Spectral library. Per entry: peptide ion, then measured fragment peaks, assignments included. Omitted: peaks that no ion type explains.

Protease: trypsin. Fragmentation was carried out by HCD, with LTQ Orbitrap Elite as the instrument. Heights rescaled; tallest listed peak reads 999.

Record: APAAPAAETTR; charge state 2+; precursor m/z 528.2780
141.10 176 a2
169.10 259 b2
175.12 51 y1
212.14 22 a3
222.12 45 b3-H2O
240.13 440 b3
283.18 114 a4
311.17 180 b4
373.20 124 y7^2
377.21 27 y3
408.72 50 y8^2
492.76 151 y10^2
506.26 29 y4
519.27 24 p-H2O^2
648.33 78 y6
727.37 20 y7-H2O
728.36 30 y7-NH3
745.38 999 y7
816.42 197 y8
887.46 246 y9
984.52 22 y10
Estimated probability: 99%

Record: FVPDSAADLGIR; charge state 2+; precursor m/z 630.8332
120.08 776 Imm-F
175.12 673 y1
219.15 684 a2
458.31 279 y4
507.77 971 y10^2
573.34 177 y5
644.38 331 y6
715.41 227 y7
802.45 645 y8
917.48 499 y9
1014.52 999 y10
Estimated probability: 99%

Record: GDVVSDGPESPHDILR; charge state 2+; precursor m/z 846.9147
175.12 190 y1
244.13 147 a3
272.12 999 b3
288.21 117 y2
343.20 134 a4
359.16 80 int. VSDG
371.20 166 b4
401.29 233 y3
440.21 80 b5-H2O
516.31 83 y4
532.28 120 y9^2
560.79 472 y10^2
618.31 211 y11^2
661.83 257 y12^2
711.35 360 y13^2
750.43 577 y6
837.46 314 y7
837.91 225 p-H2O^2
1063.56 514 y9
1120.57 794 y10
1235.59 460 y11
1304.65 175 y12-H2O
1322.64 991 y12
1421.72 129 y13
Estimated probability: 99%

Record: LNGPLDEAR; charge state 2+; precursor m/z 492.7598
175.12 999 y1
211.11 244 b2-NH3
228.14 207 b2
375.20 255 y3
490.23 511 y4
603.31 418 y5
700.37 399 y6
757.39 691 y7
854.40 232 y8-NH3
Estimated probability: 99%